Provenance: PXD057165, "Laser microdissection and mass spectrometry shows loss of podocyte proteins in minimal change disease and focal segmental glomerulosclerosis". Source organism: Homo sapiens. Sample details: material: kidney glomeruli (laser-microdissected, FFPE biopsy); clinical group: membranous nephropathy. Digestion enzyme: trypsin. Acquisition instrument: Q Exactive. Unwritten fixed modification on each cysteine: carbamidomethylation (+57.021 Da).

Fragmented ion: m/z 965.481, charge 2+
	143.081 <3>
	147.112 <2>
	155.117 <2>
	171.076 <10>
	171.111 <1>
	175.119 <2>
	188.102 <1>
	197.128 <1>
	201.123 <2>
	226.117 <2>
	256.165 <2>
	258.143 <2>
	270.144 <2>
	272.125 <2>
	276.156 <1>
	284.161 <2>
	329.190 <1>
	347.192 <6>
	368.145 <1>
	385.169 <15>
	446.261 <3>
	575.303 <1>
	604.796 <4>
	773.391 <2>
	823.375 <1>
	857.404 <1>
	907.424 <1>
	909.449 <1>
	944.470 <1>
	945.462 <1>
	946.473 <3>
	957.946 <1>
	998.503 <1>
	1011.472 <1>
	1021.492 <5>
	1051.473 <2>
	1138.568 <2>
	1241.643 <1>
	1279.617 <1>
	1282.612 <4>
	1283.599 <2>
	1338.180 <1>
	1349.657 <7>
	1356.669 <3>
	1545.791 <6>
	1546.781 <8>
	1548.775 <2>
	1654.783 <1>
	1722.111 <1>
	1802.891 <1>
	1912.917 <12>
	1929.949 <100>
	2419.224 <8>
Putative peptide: [Delta:H(2)C(2)]-KDDPVTNLNNAFEVAEK
Match probability: 90%
Alternative assignments: n/a
PTMs: an acetaldehyde adduct on the N-terminus | Calculated mass: 1928.9480 Da | Intensity explained: 66% | Backbone bonds with an ion: 11 of 16 | From protein: Alpha-actinin-4 (ACTN4, O43707) | Taxon: Homo sapiens
Peak assignments:
mz,ion
147.112,y1
155.117,b1
258.143,y2-H2O
270.144,b2
276.156,y2
347.192,y3
368.145,b3-NH3
385.169,b3
446.261,y4
575.303,y5
604.796,b11++
773.391,y14++
1021.492,y9
1349.657,y12
1545.791,y14
1546.781,y14 isotope
1654.783,b15
1929.949,prec